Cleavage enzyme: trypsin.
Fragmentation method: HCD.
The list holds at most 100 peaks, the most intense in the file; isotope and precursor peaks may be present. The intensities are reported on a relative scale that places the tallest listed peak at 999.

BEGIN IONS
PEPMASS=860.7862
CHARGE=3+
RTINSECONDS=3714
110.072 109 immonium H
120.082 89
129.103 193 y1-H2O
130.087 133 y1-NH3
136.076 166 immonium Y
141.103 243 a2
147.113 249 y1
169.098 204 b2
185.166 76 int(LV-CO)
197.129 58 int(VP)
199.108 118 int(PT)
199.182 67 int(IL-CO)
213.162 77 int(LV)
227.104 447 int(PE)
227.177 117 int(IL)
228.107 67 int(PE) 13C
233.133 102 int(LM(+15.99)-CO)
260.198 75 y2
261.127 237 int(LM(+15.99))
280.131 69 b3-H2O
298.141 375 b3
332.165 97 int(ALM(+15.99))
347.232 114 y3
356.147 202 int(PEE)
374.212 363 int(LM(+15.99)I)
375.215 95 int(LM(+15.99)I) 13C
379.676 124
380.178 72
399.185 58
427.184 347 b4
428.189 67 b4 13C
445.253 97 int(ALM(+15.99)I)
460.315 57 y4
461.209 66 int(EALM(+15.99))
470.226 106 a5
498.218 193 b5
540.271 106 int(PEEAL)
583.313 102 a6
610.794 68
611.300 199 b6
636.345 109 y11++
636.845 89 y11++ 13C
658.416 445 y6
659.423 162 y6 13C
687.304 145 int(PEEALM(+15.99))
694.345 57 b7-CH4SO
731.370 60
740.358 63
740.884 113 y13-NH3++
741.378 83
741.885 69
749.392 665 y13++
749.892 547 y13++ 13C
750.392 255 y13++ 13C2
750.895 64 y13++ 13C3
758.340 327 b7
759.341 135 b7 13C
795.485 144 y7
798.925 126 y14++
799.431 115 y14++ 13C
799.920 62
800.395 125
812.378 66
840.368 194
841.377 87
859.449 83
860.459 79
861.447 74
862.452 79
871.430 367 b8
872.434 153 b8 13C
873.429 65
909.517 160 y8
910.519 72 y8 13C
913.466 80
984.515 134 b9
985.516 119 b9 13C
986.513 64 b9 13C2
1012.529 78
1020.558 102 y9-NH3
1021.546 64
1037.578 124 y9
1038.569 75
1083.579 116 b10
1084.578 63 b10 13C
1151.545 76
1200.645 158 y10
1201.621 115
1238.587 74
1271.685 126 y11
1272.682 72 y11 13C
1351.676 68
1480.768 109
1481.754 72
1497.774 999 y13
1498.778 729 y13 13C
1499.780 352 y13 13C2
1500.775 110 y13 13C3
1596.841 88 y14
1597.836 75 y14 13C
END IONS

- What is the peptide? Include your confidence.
  * APEEALM(+15.99)ILVPEAYQNHPTLSIK (very strong, 99%)

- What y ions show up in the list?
  y1, y2, y3, y4, y6, y7, y8, y9, y10, y11, y13 and y14.